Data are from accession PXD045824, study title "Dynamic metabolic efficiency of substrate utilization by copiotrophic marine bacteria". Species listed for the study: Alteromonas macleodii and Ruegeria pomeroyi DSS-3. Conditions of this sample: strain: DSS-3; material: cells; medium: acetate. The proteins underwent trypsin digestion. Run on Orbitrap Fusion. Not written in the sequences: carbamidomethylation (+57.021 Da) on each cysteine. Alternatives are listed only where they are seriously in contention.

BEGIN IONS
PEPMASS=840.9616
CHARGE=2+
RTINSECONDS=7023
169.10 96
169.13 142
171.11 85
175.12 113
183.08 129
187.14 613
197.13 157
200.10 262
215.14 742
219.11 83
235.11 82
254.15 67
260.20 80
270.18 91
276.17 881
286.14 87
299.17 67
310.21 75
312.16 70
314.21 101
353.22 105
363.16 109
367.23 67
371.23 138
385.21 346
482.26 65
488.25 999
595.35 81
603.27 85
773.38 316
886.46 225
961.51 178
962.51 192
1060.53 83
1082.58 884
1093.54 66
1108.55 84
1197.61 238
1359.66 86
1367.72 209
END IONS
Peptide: TLVGLDPVLGLDPDTR
Confidence: 0.99
Explained intensity: 78%
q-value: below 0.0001
Neutral mass: 1679.909 Da
Ion assignments:
488.25,y4
1082.58,y10
276.17,y2
215.14,b2
187.14,a2
385.21,VGLD internal
773.38,y7
1197.61,y11
886.46,y8
1367.72,y13
197.13,b2-H2O
371.23,b4
175.12,y1
353.22,b4-H2O
314.21,b3
270.18,LVG internal
286.14,GLD internal
603.27,y5
171.11,GL internal
595.35,PVLGLD internal
310.21,PVL internal
312.16,DPV internal
367.23,PVLG internal